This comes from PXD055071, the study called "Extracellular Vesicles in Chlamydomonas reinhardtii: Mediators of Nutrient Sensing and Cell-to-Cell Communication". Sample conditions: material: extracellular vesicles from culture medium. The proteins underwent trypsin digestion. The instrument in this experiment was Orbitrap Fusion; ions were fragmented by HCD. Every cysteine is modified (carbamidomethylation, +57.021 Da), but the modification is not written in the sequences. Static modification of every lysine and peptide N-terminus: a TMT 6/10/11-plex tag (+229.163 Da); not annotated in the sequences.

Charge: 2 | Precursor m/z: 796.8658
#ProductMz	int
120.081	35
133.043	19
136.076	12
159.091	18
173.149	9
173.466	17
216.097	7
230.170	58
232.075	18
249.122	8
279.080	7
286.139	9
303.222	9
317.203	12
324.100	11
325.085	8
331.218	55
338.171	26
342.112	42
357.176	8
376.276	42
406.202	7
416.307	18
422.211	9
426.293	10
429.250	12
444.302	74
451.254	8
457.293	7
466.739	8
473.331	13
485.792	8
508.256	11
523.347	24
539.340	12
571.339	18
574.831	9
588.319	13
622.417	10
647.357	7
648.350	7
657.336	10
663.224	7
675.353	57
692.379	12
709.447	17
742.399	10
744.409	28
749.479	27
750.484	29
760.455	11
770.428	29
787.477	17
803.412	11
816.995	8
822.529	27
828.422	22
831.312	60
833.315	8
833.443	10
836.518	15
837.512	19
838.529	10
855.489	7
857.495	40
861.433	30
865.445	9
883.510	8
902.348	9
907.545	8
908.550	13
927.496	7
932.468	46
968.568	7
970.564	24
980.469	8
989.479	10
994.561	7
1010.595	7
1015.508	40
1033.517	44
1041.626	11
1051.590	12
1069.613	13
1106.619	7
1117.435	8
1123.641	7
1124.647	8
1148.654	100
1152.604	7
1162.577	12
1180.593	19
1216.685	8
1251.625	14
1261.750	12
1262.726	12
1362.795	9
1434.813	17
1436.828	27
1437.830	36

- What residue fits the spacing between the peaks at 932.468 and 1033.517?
  The interval measures 101.049 and matches threonine (T), residue mass 101.048.

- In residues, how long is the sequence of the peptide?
  The peptide is 12 residues long.

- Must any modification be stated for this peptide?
  No, nothing to report.

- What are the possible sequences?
  SPSSSWATFACY (almost certain, 99%)

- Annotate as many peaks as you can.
  imm. F (120.081), imm. C(cam) (133.043), imm. Y (136.076), imm. W (159.091), whole tag (230.170), b1 (317.203), y2-H2O (324.100), y2 (342.112), b4 (588.319), a5 (647.357), b5 (675.353), a6 (833.443), b6 (861.433), b7 (932.468), b8-H2O (1015.508), b8 (1033.517), b9-H2O (1162.577), b9 (1180.593), b10 (1251.625)

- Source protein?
  Uncharacterized protein (CHLRE_07g321400v5, A0A2K3DJ22), residues 559 to 570.

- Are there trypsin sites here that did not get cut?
  Missed sites: 0.

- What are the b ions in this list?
  b1, b4, b5, b6, b7, b8, b9 and b10.